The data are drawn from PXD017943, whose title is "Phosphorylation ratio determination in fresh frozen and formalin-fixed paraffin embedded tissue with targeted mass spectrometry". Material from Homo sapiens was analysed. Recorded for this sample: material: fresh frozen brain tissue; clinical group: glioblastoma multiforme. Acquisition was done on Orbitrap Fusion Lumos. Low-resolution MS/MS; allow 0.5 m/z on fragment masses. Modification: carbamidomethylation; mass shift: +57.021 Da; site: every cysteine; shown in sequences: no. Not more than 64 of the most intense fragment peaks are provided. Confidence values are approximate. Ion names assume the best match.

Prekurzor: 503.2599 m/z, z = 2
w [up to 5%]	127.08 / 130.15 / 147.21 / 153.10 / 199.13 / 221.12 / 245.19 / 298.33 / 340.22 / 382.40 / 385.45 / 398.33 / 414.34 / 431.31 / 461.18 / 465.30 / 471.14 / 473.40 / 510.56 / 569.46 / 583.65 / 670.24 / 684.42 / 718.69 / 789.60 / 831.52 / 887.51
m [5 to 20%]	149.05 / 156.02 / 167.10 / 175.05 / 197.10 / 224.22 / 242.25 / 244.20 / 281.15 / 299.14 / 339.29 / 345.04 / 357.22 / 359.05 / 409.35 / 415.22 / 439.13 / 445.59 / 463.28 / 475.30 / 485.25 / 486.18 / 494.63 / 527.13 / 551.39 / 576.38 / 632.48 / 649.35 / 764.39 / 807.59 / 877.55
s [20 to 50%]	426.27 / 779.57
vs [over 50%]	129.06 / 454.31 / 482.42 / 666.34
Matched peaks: 175.05 = y1, 385.45 = y3, 482.42 = y4, 649.35 = y5, 764.39 = y6, 877.55 = y7, 242.25 = b2, 357.22 = b3, 831.52 = b7, 465.30 = y4-NH3, 551.39 = y5-H3PO4, 666.34 = y6-H3PO4, 779.57 = y7-H3PO4, 224.22 = b2-H2O, 339.29 = b3-H2O, 426.27 = b4-H3PO4, 454.31 = precursor-H3PO4++, 494.63 = precursor-H2O++
Putative peptide: KIDS[Phospho]PPIR (confidence 0.99)
Modified residues: phosphorylation on S4; Formula: C41H73N12O15P; Theoretical neutral mass: 1004.5056 Da; Share of listed intensity explained: 57%; Backbone bonds with an ion: 6 of 7; Neutral mass: 1004.505 Da